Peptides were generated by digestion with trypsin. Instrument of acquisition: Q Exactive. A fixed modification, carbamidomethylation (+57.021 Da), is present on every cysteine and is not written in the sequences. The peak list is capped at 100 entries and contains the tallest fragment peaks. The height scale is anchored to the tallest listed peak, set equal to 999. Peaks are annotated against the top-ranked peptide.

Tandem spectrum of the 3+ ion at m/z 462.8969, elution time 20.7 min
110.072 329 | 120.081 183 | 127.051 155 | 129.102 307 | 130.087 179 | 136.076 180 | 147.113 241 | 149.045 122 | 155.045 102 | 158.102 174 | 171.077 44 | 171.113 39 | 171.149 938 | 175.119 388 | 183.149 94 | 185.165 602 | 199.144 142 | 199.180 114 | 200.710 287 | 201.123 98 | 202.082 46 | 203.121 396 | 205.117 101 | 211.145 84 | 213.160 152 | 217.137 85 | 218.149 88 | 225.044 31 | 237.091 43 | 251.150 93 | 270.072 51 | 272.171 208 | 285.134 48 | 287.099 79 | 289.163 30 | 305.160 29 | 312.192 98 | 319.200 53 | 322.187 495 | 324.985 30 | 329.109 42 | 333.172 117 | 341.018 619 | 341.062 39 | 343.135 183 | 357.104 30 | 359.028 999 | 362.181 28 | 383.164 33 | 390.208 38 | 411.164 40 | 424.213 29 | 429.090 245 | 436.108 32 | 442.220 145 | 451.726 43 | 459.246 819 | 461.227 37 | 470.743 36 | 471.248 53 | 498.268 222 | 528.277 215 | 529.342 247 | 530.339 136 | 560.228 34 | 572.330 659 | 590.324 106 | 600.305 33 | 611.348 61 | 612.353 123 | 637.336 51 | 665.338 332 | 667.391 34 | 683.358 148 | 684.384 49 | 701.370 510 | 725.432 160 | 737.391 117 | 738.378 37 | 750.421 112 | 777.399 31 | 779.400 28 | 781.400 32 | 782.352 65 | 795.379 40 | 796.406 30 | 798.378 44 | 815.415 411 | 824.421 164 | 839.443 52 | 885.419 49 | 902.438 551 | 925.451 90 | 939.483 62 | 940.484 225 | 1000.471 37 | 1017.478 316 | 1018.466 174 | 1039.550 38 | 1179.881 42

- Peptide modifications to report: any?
  No.

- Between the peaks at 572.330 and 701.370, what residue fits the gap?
  The residue mass of glutamate (E) is 129.043, which matches the gap of 129.040.

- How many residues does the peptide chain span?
  Number of residues: 12.

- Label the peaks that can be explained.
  [(175.119, "y(1) +R"), (322.187, "y(2) +F"), (459.246, "y(3) +H"), (572.330, "y(4) +I"), (701.370, "y(5) +E"), (815.415, "y(6) +N"), (902.438, "y(7) +S"), (451.726, "y(7)++"), (1017.478, "y(8) +D"), (199.144, "b(2) +VV"), (305.160, "y(2)-NH3"), (442.220, "y(3)-NH3"), (683.358, "y(5)-H2O"), (885.419, "y(7)-NH3"), (171.149, "a(2)"), (287.099, "GND internal"), (110.072, "immonium H"), (120.081, "immonium F")]

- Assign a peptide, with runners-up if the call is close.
  1. VVGNDSNEIHFR | very strong, 99%

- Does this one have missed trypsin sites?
  None.